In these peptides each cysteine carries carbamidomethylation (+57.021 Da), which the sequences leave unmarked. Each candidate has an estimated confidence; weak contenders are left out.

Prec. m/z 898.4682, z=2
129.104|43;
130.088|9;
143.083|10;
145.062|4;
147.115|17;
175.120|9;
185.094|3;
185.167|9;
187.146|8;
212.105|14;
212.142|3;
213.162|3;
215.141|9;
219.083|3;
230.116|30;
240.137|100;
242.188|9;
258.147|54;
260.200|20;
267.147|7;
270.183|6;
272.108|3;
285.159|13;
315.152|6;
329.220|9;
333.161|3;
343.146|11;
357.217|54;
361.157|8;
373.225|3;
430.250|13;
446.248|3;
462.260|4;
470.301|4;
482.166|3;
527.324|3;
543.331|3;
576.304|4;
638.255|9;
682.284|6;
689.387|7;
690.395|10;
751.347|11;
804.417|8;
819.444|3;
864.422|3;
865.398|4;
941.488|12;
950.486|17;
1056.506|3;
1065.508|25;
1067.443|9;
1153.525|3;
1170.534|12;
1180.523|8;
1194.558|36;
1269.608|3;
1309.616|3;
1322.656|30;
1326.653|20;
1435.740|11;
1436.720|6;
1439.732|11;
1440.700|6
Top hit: no reliable match
Precursor neutral mass: 1794.922 Da

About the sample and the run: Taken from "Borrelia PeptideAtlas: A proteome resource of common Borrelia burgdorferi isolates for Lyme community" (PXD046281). Source organism: Borreliella burgdorferi. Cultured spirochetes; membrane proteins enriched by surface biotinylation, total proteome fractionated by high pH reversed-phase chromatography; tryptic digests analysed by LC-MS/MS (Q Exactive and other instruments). Recorded for this sample: strain: B31; time: stationary phase; method: Q Exactive.